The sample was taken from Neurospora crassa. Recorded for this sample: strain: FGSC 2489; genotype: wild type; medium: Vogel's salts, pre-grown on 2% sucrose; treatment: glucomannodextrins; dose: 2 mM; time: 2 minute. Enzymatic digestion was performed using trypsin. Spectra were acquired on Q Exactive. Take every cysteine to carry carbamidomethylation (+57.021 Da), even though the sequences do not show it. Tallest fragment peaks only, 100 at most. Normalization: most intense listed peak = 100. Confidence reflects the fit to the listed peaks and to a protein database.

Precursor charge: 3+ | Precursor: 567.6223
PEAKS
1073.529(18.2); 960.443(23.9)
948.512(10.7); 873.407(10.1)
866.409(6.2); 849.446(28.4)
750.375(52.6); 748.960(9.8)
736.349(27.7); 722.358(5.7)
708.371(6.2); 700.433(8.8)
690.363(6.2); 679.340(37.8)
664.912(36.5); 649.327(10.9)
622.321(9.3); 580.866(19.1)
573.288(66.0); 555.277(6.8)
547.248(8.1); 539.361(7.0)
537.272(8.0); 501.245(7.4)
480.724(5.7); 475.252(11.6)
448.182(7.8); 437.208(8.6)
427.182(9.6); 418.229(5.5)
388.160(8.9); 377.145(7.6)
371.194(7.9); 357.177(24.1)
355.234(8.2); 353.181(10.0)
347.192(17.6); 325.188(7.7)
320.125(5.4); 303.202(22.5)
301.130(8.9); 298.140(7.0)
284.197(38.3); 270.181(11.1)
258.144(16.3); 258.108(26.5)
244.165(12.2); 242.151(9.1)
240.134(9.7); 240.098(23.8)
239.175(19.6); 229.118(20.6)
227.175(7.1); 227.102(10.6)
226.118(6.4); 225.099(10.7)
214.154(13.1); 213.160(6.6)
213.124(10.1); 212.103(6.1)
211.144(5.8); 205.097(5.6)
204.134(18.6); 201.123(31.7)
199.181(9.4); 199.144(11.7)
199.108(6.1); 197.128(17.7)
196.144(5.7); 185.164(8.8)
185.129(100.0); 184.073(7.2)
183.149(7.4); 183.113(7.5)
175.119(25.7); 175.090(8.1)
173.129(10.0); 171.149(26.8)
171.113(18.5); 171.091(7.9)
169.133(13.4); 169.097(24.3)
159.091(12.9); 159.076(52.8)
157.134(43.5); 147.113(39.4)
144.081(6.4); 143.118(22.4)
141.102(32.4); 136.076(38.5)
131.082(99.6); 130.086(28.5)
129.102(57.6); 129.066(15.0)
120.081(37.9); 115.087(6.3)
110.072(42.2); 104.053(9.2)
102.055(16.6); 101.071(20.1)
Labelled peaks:
- 147.11: y1
- 347.19: y3
- 573.29: y5
- 736.35: y6
- 873.41: y7
- 437.21: y7^2+
- 960.44: y8
- 480.72: y8^2+
- 1073.53: y9
- 537.27: y9^2+
- 722.36: y12^2+
- 159.08: b2
- 258.14: b3
- 129.10: y1-18
- 130.09: y1-17
- 555.28: y5-18
- 649.33: y11-17^2+
- 240.13: b3-18
- 131.08: a2
- 298.14: PEA internal
- 353.18: EQI-18 internal
- 355.23: QIL internal
- 357.18: VEQ internal
- 371.19: EQI internal
- 388.16: SHY internal
- 427.18: PEAE internal
- 501.25: LSHY internal
- 101.07: imm(Q)
- 102.06: imm(E)
- 110.07: imm(H)
- 136.08: imm(Y)
Shortlist:
1. SAVEQILSHYPEAEK (confidence 0.99)
Modifications: none; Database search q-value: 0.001; Organism: Neurospora crassa; Residues the ladder does not order: S1-A2, E4-I6, P11-E12, A13-E14